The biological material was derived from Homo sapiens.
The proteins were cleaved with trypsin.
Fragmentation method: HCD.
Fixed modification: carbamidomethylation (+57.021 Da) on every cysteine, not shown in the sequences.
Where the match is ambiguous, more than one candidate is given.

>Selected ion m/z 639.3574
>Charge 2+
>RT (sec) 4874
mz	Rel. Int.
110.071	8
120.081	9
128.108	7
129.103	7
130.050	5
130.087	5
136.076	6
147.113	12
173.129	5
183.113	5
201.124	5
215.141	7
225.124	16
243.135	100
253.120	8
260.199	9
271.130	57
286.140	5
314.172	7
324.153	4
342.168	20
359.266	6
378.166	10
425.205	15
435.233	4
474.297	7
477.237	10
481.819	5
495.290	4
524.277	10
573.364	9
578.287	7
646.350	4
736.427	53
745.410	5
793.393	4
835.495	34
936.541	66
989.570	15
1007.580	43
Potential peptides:
1. (ac)-DLATVYVDVLK | 99%
Formula: C59H96N12O19; Monoisotopic mass: 1276.6915 Da; Mass error: +6.9 ppm; Matched intensity: 87%; Bonds covered: 9 of 10; Protein: Apolipoprotein A-I (APOA1, P02647); Protein positions: 37-47; Stretches of unproven order: D1-L2
Fragment ions:
y1-H2O 129.103
a1 130.050
y1-NH3 130.087
imm(Y) 136.076
y1 147.113
int TV-CO 173.129
int TV-H2O 183.113
int TV 201.124
a2 243.135
b2-H2O 253.120
y2 260.199
b2 271.130
a3 314.172
b3-H2O 324.153
b3 342.168
y3 359.266
int YVD 378.166
b4-H2O 425.205
y4 474.297
int VYVD 477.237
y9-H2O(2+) 495.290
b5-H2O 524.277
y5 573.364
y6 736.427
y7 835.495
y8 936.541
y9-H2O 989.570
y9 1007.580